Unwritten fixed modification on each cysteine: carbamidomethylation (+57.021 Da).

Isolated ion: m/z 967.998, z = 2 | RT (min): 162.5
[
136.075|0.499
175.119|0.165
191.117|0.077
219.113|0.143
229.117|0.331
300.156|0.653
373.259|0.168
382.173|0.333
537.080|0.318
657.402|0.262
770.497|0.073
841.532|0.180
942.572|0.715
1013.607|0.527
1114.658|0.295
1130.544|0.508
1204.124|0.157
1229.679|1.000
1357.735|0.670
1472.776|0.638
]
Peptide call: IDAYDGADTATALNAVVVR
Estimated probability: 99%
Elemental formula: C83H135N23O30; Theoretical neutral mass: 1933.9745 Da; Bonds covered: 13 of 18; Residues the ladder does not order: I1-D2, G6-A7, N14-V16
Interpreted peaks:
y_1	175.119
y_3	373.259
y_6	657.402
y_7	770.497
y_8	841.532
y_9	942.572
y_10	1013.607
y_11	1114.658
y_12	1229.679
y_14	1357.735
y_15	1472.776
b_2	229.117
b_3	300.156
imm. Y	136.075

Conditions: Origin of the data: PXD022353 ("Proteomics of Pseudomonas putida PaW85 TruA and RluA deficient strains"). Source organism: Pseudomonas putida KT2440. Experimental condition: strain: PaW85 (KT2440 isogenic); material: whole cells; genotype: truA deletion; medium: M9 glucose + casamino acids; time: mid-log phase. The protease used was trypsin. Source instrument: LTQ Orbitrap XL.